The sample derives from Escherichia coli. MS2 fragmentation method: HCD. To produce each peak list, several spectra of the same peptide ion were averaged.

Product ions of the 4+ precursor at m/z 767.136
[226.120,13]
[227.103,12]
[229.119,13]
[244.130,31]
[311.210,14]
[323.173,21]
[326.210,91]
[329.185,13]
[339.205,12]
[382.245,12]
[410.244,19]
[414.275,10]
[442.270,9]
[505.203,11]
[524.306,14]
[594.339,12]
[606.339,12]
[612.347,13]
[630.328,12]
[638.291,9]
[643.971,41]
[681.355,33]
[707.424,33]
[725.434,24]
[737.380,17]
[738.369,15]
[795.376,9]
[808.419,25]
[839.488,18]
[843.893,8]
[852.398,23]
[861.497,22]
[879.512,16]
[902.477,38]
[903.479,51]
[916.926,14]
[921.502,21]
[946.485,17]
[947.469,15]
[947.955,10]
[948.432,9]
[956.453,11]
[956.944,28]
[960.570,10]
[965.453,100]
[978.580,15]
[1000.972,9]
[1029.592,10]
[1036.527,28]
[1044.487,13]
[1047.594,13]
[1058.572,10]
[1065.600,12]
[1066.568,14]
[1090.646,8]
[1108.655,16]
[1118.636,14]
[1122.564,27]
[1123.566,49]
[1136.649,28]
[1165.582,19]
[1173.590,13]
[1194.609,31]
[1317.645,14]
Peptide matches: {"EVLNRIPGVSAPENNGTGSHDLAMNFGIR": "99%"}
Molecular formula: C130H209N41O43S
Intensity explained: 54%
Backbone bonds with an ion: 17 of 28
Residues whose order the peaks leave open: E1-V2, L3-R5, P7-G8, N15-T17, G18-S19, N25-R29
Peak identities: {"226.12": "internal GVS-H2O", "227.10": "internal PE", "229.12": "b2", "244.13": "internal GVS", "524.31": "b10-H2O++", "594.34": "b5-H2O", "606.34": "y5", "612.35": "b5", "643.97": "y18+++", "707.42": "b6-H2O", "725.43": "b6", "737.38": "y6", "795.38": "y15++", "808.42": "y7", "843.89": "y16-NH3++", "852.40": "y16++", "861.50": "b8-H2O", "879.51": "b8", "916.93": "y17++", "921.50": "y8", "946.49": "y27+++", "956.45": "y18-H2O++", "956.94": "y18-NH3++", "960.57": "b9-H2O", "965.45": "y18++", "978.58": "b9", "1000.97": "y19++", "1036.53": "y9", "1044.49": "y20++", "1047.59": "b10-H2O", "1108.66": "a11", "1118.64": "b11-H2O", "1136.65": "b11", "1173.59": "y10", "1317.65": "y12"}